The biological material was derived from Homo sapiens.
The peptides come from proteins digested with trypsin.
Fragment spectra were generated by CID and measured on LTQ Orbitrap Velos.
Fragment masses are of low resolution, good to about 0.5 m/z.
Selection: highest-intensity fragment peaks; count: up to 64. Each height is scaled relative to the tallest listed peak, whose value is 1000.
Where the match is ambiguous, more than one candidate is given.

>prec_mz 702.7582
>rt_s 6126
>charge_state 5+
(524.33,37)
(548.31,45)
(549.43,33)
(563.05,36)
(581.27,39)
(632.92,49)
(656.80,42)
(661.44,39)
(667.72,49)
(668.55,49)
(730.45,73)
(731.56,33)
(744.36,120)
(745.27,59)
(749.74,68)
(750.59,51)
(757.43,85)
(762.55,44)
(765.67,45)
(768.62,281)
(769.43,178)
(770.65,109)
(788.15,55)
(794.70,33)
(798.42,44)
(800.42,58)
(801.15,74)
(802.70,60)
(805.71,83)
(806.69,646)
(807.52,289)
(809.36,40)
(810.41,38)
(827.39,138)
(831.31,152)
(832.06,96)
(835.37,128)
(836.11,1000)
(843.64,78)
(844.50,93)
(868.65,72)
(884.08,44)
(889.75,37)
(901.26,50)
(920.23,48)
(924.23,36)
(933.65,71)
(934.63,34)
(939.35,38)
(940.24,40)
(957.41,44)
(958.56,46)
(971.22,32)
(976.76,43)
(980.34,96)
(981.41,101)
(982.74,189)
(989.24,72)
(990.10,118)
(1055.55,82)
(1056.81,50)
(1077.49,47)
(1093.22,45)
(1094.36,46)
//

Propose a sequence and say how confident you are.
GIDFK[+4.0251]EDGNILGHK[+4.0251]LEYNYNSHNVYIMADK[+4.0251]
Estimated confidence: very high

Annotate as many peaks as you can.
m/z 581.27: y_5
m/z 744.36: y_6
m/z 745.27: y_6 isotope
m/z 806.69: y_20^3
m/z 809.36: b_7
m/z 957.41: y_8
m/z 980.34: b_9
m/z 982.74: y_25^3
m/z 1055.55: y_17^2

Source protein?
Green fluorescent protein (GFP, P42212, Aequorea victoria), residues 127 to 156.

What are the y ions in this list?
y5, y6, y8, y17, y20 and y25.